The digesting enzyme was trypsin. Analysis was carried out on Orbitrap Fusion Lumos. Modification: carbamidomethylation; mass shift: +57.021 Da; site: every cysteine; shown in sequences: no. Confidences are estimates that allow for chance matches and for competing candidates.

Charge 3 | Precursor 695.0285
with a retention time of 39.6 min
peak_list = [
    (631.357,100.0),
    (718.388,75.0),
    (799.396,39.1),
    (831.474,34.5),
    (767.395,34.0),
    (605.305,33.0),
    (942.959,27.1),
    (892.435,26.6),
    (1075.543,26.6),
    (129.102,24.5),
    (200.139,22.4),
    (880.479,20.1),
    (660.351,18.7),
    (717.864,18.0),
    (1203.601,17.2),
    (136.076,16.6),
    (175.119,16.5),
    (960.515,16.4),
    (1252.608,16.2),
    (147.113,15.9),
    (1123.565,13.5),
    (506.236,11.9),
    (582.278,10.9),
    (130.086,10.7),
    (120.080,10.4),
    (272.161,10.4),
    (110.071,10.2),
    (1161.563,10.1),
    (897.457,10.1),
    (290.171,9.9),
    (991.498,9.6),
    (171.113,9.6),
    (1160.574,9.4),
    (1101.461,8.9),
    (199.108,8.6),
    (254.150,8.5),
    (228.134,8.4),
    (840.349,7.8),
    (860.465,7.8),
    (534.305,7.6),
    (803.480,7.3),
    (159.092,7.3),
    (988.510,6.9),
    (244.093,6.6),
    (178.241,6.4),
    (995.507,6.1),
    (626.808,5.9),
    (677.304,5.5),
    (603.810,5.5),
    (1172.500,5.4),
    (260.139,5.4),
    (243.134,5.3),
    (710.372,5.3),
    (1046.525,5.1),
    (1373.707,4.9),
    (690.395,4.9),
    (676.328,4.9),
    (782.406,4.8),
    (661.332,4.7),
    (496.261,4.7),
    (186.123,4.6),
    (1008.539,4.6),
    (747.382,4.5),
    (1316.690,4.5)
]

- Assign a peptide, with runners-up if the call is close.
  YRADVLIEDQLGKYEE[Methyl]K
Estimated probability: 90%

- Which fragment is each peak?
  m/z 129.10: y_1-18
m/z 130.09: y_1-17
m/z 136.08: imm(Y)
m/z 147.11: y_1
m/z 171.11: internal-LG
m/z 186.12: internal-GK
m/z 243.13: internal-IE
m/z 244.09: internal-DQ
m/z 272.16: y_2-18
m/z 290.17: y_2
m/z 496.26: y_8-17^2+
m/z 506.24: b_4
m/z 582.28: y_4
m/z 605.31: b_5
m/z 626.81: y_10^2+
m/z 690.40: a_6
m/z 710.37: y_5
m/z 718.39: b_6
m/z 767.40: y_6
m/z 803.48: a_7
m/z 831.47: b_7
m/z 880.48: y_7
m/z 897.46: b_15^2+
m/z 960.52: b_8
m/z 1008.54: y_8
m/z 1075.54: b_9
m/z 1123.57: y_9
m/z 1203.60: b_10
m/z 1252.61: y_10
m/z 1316.69: b_11
m/z 1373.71: b_12

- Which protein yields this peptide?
  Glycine--tRNA ligase (glyQS, A0A2G8IB27), residues 99 to 115.

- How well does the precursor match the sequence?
  Referenced to the computed m/z of 695.0284, the error is +0.2 ppm.

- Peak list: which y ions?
  y1, y2, y4, y5, y6, y7, y8, y9 and y10.